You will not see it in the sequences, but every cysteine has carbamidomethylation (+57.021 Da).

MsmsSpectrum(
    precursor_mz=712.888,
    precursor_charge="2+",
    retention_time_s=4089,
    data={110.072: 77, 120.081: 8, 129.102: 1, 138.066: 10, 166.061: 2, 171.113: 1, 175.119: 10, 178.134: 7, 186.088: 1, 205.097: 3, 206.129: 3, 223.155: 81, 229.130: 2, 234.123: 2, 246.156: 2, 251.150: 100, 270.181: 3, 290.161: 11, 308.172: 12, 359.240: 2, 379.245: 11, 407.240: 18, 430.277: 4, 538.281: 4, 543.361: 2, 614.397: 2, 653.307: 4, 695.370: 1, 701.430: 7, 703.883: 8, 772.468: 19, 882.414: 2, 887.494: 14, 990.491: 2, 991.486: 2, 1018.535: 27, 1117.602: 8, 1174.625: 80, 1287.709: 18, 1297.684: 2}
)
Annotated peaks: y(1) = 175.119, y(2) = 246.156, y(3) = 359.240, y(4) = 430.277, y(5) = 543.361, y(6) = 614.397, y(7) = 701.430, y(8) = 772.468, y(9) = 887.494, y(10) = 1018.535, y(11) = 1117.602, y(12) = 1174.625, y(13) = 1287.709, b(2) = 251.150, b(3) = 308.172, b(4) = 407.240, b(5) = 538.281, b(6) = 653.307, b(9) = 882.414, y(2)-NH3 = 229.130, b(3)-H2O = 290.161, a(2) = 223.155, a(4) = 379.245, prec-H2O^2 = 703.883, LG internal = 171.113, LGV internal = 270.181, imm H = 110.072
Best hit: HLGVMDASAIALAR
Match probability: 99%
PTMs: none
Calculated mass: 1423.7606 Da
Organism: Paracoccus denitrificans
Measured neutral mass: 1423.761 Da

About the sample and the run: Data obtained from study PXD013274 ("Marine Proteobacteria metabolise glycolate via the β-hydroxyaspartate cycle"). The material is from Paracoccus denitrificans PD1222. Mid-exponential cells in minimal medium with succinate or glycolate; SDS lysis with heat and sonication, TCEP reduction, iodoacetamide alkylation, SP3 cleanup, trypsin digestion, C18 desalting; LC-MS/MS on Q Exactive. Sample conditions: strain: PD1222; material: cells; time: mid-exponential phase; extract: SDS lysate, tryptic peptides (SP3). The digestion used trypsin. The mass spectrometer used for acquisition was Q Exactive.